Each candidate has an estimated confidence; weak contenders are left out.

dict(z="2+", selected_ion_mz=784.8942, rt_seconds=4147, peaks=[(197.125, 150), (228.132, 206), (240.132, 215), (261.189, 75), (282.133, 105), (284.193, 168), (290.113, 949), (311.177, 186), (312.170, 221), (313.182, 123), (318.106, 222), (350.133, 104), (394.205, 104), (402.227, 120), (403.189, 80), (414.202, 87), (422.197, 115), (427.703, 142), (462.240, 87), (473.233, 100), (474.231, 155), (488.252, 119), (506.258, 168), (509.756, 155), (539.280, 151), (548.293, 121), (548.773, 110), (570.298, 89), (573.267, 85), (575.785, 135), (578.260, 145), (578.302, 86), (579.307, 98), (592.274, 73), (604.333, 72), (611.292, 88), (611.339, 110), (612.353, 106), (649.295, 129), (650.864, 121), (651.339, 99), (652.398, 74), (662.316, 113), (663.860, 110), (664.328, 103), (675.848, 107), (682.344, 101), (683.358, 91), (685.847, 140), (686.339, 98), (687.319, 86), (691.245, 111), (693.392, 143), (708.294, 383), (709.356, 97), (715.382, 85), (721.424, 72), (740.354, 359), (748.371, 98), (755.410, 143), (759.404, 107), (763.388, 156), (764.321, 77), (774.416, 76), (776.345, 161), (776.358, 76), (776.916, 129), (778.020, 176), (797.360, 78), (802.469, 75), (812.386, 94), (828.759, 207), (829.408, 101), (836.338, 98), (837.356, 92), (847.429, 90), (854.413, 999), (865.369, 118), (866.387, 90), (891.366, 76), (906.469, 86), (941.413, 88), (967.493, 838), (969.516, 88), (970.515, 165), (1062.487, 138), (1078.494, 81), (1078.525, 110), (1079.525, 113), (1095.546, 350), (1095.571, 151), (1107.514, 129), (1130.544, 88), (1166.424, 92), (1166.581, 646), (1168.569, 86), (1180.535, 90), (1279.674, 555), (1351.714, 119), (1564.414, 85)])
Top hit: W(diox)AIAQLNYADMLK
Probability correct: 90%
Modifications: dioxidation on W1 | Matched intensity: 40% | Bond coverage: 8 of 12 | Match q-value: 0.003 | Protein: Cytoplasmic dynein 1 heavy chain 1 (DYNC1H1, Q14204) | Position in protein: 3395-3407 | Taxon: Homo sapiens | Order not shown by the fragments: Y8-A9, D10-K13
Assigned peaks:
y4	506.258
y6	740.354
y7	854.413
y7++	427.703
y8	967.493
y9	1095.546
y10	1166.581
y11	1279.674
y12++	675.848
b2	290.113
b3	403.189
b4	474.231
b6	715.382
b7	829.408
y4-H2O	488.252
y9-NH3	1078.525
y9-H2O++	539.280
b7-NH3	812.386
internal-YAD	350.133
y9-NH3 isotope	1079.525

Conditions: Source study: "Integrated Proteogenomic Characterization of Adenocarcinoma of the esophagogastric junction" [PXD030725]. Organism of origin: Homo sapiens. The sample: material: esophagogastric junction tissue. Digestion of the proteins employed trypsin. Instrument used: autoflex.